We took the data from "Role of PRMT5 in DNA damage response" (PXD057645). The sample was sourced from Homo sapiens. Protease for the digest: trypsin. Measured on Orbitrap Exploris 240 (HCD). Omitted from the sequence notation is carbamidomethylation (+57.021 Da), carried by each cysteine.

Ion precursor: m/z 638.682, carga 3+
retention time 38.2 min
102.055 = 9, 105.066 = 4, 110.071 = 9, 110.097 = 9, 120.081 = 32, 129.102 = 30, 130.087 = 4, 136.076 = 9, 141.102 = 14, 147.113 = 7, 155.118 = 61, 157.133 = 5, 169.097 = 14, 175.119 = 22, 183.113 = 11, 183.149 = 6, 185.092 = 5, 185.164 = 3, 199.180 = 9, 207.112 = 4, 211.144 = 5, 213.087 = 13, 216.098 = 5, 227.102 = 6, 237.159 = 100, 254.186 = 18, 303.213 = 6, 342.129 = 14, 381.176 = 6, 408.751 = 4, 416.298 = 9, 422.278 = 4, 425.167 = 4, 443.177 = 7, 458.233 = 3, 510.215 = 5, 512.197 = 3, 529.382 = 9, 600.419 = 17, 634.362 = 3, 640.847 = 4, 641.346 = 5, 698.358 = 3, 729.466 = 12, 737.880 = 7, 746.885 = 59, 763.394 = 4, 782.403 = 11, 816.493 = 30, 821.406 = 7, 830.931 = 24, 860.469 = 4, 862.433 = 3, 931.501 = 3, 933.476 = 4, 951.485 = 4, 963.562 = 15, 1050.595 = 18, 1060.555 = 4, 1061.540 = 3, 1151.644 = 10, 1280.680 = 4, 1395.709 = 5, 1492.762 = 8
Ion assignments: {"175.12": "y1 +R", "303.21": "y2 +K", "416.30": "y3 +L", "529.38": "y4 +L", "600.42": "y5 +A", "729.47": "y6 +E", "816.49": "y7 +S", "408.75": "y7 2+", "963.56": "y8 +F", "1050.60": "y9 +S", "1151.64": "y10 +T", "1280.68": "y11 +E", "640.85": "y11 2+", "1395.71": "y12 +D", "698.36": "y12 2+", "1492.76": "y13 +P", "746.89": "y13 2+", "782.40": "y14 2+ +A", "830.93": "y15 2+ +P", "254.19": "b2 +(+26)-VK", "422.28": "b4 +PA", "634.36": "b6 +PD", "763.39": "b7 +E", "951.49": "b9 +TS", "737.88": "y13-H2O 2+", "237.16": "b2-NH3", "933.48": "b9-H2O", "141.10": "int PA-CO", "169.10": "int PA", "185.09": "int PD-CO", "213.09": "int PD", "342.13": "int PDE", "381.18": "int PAPD", "443.18": "int PDET", "510.22": "int PAPDE", "102.06": "imm(E)", "120.08": "imm(F)", "641.35": "y11 2+ iso1"}
Peptide candidates:
1) (+26)-VKPAPDETSFSEALLKR (confidence 0.85)
PTMs: an acetaldehyde adduct on the N-terminus | Share of listed intensity explained: 71% | Bonds covered: 15 of 16 | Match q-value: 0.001 | Neutral mass: 1913.024 Da | Residues whose order the peaks leave open: V1-K2